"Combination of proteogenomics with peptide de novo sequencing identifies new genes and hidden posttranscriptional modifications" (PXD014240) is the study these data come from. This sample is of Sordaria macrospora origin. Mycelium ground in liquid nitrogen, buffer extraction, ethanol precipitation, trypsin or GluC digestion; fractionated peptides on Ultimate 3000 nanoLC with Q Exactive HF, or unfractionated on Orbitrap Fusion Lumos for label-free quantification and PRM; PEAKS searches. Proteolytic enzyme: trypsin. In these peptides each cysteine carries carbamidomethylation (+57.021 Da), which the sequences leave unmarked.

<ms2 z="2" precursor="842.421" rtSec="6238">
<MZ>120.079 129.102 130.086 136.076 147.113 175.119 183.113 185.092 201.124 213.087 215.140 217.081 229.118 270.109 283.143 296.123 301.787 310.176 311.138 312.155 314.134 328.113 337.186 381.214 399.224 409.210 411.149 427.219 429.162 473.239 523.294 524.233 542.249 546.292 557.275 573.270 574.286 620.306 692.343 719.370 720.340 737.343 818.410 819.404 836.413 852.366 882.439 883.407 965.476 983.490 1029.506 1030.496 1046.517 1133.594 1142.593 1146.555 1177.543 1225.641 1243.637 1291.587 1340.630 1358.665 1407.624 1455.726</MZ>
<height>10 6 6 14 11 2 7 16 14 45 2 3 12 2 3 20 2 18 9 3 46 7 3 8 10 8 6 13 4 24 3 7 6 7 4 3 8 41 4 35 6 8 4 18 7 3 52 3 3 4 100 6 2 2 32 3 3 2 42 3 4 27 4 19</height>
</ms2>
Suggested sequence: IDPDTLFYVFYYK
How sure: confident, 99%
Modifications: none; Formula: C85H114N14O22; Share of listed intensity explained: 82%; Bond coverage: 11 of 12; Source protein: General negative regulator of transcription subunit (SMACR_06280, A0A8S9A038); Taxon: Sordaria macrospora; Stretches of unproven order: I1-D2
Annotated peaks: 120.079 Imm-F | 129.102 y1-H2O | 130.086 y1-NH3 | 136.076 Imm-Y | 147.113 y1 | 185.092 internal DP-CO | 201.124 a2 | 213.087 internal DP | 215.140 internal TL | 217.081 internal DT | 229.118 b2 | 283.143 internal FY-CO | 296.123 internal PDT-H2O | 310.176 y2 | 311.138 internal FY | 314.134 internal PDT | 328.113 internal DPD | 427.219 internal PDTL | 429.162 internal DPDT | 473.239 y3 | 523.294 internal LFYV | 524.233 b5-H2O | 542.249 b5 | 557.275 internal FYVF | 573.270 internal YVFY | 574.286 internal PDTLF | 620.306 y4 | 719.370 y5 | 882.439 y6 | 1029.506 y7 | 1046.517 b9-H2O | 1142.593 y8 | 1225.641 y9-H2O | 1243.637 y9 | 1358.665 y10 | 1455.726 y11